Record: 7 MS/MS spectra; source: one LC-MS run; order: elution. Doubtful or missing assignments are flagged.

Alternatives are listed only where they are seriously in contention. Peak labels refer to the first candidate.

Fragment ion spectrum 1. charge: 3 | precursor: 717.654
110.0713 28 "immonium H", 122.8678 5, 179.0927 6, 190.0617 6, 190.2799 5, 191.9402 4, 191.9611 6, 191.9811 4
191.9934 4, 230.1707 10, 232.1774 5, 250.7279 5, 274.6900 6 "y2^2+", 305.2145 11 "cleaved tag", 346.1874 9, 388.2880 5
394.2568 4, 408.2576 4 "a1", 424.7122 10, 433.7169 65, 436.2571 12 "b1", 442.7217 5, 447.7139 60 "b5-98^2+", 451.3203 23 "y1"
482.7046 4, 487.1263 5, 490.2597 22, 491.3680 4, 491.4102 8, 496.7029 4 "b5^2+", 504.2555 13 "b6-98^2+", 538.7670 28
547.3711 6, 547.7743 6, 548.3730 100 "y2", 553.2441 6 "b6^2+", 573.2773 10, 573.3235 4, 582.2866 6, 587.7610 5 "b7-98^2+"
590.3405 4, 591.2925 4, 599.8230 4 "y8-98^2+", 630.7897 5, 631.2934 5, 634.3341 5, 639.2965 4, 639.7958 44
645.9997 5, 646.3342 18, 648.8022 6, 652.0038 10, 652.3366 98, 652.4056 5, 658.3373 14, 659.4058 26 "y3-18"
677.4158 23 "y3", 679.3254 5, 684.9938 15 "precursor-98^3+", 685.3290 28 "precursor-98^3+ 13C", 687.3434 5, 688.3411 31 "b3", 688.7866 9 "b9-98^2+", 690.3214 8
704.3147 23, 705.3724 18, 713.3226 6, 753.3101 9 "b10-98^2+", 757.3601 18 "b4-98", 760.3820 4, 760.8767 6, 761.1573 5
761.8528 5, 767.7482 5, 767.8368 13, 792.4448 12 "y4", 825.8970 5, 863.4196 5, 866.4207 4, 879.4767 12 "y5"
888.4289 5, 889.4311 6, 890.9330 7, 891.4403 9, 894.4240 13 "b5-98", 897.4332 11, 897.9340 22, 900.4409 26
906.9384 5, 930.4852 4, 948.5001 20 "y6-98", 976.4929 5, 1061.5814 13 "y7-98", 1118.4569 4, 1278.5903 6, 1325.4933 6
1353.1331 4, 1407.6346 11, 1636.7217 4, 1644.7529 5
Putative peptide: (+304.21)-MHDS(+79.97)HLS(+79.97)SDEPK(+304.21) (0.90); (+304.21)-MHDS(+79.97)HLSS(+79.97)DEPK(+304.21) (0.10)
Species: Mus musculus
Order taken from the database: H2-D3, S4-H5

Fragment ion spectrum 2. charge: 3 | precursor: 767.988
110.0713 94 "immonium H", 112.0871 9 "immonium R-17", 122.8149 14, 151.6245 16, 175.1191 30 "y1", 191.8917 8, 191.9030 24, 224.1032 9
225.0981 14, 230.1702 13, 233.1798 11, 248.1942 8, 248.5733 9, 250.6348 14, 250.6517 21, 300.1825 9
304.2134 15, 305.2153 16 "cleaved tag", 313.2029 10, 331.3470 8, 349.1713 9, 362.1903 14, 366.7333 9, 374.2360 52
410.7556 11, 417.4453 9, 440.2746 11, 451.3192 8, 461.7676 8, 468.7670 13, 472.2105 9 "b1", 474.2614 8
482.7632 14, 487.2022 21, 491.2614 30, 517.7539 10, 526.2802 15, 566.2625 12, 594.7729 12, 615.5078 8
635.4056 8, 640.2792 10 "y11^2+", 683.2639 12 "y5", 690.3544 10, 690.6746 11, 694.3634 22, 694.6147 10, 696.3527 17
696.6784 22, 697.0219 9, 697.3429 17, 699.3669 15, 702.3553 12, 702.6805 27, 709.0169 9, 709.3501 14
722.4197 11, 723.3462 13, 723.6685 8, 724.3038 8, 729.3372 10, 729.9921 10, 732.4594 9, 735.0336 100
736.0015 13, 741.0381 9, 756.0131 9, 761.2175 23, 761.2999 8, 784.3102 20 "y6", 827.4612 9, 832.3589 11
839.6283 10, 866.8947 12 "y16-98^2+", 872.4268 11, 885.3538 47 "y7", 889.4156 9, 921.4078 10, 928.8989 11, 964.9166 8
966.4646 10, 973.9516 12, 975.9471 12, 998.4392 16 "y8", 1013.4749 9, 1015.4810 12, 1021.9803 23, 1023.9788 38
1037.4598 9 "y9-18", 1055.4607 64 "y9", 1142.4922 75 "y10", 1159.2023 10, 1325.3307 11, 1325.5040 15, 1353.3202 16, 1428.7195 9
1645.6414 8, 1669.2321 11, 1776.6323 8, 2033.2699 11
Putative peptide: (+304.21)-S(+79.97)PSLS(+79.97)SHSGLTTTC(+57.02)C(+57.02)SR (0.50); (+304.21)-S(+79.97)PSLSS(+79.97)HSGLTTTC(+57.02)C(+57.02)SR (0.30); (+304.21)-S(+79.97)PS(+79.97)LSSHSGLTTTC(+57.02)C(+57.02)SR (0.15)
Species: Mus musculus

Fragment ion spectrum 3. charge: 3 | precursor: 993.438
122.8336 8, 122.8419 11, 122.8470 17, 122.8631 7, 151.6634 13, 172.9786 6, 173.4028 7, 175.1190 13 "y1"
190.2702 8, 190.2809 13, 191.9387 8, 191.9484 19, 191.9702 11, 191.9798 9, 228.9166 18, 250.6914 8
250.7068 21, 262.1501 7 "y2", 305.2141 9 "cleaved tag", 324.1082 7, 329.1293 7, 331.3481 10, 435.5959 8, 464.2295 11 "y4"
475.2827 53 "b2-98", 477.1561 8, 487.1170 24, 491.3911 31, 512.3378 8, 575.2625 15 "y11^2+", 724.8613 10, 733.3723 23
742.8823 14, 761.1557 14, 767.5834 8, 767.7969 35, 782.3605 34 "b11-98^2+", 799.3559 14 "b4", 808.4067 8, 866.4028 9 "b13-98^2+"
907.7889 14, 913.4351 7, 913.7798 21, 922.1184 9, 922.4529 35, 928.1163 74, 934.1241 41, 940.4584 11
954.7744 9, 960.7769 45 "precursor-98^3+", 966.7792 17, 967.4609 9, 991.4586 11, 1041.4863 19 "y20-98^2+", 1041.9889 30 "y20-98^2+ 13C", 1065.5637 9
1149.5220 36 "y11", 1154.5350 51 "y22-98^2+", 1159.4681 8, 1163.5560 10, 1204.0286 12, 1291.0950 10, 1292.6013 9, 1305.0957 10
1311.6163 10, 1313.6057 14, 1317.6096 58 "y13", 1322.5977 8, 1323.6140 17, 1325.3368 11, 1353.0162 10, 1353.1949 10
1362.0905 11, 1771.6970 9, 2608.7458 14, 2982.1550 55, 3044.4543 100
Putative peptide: (+304.21)-TS(+79.97)PEPQRENAS(+79.97)PAPGTTAEEAMSR (0.85); something else (0.15)
Species: Mus musculus
Order taken from the database: T1-E4, P5-S11, P12-A13, P14-E20, A21-M22

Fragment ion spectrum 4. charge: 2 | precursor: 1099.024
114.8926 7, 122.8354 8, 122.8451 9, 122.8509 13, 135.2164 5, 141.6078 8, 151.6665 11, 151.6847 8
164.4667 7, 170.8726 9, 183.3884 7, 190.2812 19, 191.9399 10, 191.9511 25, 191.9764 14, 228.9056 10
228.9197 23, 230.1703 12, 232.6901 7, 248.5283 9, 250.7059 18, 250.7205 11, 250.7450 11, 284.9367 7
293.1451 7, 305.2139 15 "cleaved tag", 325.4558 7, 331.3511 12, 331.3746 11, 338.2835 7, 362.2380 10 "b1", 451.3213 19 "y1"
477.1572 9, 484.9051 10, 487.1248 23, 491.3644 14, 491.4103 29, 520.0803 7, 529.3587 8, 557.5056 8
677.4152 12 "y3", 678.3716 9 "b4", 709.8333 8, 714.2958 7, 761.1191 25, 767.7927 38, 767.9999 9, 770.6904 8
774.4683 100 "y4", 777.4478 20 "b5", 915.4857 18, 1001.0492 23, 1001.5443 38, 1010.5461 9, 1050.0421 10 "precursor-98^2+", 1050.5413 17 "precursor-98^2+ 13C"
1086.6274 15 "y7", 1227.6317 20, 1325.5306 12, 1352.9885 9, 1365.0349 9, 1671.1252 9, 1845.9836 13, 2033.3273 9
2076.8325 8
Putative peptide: (+304.21)-GTSQVS(+79.97)S(+79.97)PSQPPEK(+304.21) (0.95)
Species: Mus musculus
Order taken from the database: T2-Q4, P8-Q10, P12-E13

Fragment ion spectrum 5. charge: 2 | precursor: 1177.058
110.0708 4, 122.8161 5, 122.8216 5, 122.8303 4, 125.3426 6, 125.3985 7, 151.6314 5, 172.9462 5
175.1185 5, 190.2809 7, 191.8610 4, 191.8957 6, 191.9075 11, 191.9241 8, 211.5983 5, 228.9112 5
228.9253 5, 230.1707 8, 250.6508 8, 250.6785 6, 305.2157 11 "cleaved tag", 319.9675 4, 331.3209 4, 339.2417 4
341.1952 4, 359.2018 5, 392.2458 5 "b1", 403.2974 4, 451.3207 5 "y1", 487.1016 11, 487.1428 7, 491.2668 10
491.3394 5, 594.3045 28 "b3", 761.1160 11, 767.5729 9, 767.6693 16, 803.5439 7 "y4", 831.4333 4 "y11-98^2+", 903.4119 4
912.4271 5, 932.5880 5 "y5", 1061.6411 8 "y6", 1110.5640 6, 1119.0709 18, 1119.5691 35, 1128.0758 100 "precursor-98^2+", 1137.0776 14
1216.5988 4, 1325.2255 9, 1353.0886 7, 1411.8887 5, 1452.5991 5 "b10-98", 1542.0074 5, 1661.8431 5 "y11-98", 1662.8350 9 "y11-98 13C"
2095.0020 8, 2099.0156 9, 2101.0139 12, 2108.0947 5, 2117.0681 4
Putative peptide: (+304.21)-SSDWS(+79.97)SEEEEPVRK(+304.21) (0.60); (+304.21)-SSDWSS(+79.97)EEEEPVRK(+304.21) (0.30)
Species: Mus musculus

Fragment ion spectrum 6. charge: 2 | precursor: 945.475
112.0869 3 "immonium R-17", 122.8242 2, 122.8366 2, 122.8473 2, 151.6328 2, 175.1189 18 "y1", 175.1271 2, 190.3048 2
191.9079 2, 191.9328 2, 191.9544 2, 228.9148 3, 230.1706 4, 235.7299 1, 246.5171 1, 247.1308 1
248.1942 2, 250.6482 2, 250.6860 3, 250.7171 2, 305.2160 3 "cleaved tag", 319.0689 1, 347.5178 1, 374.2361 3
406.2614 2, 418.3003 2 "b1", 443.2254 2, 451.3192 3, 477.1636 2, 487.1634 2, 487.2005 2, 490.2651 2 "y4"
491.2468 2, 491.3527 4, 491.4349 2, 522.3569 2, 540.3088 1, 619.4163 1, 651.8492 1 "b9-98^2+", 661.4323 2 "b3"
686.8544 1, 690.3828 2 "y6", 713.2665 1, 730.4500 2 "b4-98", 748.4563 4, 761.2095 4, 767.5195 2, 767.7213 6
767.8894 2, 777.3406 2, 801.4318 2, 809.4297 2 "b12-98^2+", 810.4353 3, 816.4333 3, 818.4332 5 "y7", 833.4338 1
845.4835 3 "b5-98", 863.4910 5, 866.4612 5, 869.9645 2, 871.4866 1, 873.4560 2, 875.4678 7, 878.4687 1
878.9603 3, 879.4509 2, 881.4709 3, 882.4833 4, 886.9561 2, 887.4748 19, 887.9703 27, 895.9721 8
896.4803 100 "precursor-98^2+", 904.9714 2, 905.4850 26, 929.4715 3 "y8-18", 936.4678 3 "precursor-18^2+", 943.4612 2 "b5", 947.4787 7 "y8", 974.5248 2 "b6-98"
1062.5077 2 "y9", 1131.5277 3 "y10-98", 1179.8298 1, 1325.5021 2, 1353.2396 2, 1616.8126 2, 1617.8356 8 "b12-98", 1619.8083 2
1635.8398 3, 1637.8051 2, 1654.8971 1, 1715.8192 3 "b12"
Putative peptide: (+304.21)-LSRS(+79.97)DEQLSSLDR (0.95)
Species: Mus musculus
Order taken from the database: S2-R3, L8-S9, S10-D12

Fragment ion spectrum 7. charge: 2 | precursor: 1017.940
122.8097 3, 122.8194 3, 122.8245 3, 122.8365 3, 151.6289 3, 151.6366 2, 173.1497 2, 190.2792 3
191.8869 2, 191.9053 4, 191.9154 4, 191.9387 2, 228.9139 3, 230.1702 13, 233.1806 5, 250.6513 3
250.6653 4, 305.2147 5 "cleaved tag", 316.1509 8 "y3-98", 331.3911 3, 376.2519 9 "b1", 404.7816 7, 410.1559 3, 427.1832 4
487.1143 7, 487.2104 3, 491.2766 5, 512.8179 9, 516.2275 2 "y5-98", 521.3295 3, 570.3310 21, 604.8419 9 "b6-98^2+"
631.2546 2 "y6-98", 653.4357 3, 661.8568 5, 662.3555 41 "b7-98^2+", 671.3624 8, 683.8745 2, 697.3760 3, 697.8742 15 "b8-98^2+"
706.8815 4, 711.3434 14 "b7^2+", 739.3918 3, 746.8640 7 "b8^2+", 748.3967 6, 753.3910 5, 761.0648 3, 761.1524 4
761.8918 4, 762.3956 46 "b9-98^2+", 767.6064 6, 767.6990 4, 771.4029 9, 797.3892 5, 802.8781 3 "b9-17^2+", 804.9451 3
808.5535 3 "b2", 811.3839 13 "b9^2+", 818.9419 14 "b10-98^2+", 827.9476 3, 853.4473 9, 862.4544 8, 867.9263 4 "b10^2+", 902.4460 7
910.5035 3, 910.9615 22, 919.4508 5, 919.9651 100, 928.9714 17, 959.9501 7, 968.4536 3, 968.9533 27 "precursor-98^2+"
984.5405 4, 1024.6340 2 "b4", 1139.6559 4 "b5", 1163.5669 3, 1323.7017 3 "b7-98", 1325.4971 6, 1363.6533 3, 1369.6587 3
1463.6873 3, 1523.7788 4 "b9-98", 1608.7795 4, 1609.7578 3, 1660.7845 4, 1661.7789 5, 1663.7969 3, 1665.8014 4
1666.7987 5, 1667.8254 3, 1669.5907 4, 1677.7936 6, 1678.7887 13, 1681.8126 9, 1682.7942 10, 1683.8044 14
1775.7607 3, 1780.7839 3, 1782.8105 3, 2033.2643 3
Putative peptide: (+304.21)-AK(+304.21)SEDS(+79.97)DAELS(+79.97)D (0.99)
Species: Mus musculus
Order taken from the database: S3-E4, S6-D7, S11-D12

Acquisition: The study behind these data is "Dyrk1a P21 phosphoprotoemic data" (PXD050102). The biological material was derived from Mus musculus. Sample conditions: material: whole brain; time: postnatal day 21; extract: phosphopeptide immunoaffinity enrichment. The proteins were cleaved with trypsin. The instrument was Orbitrap Fusion, and the fragmentation method was HCD.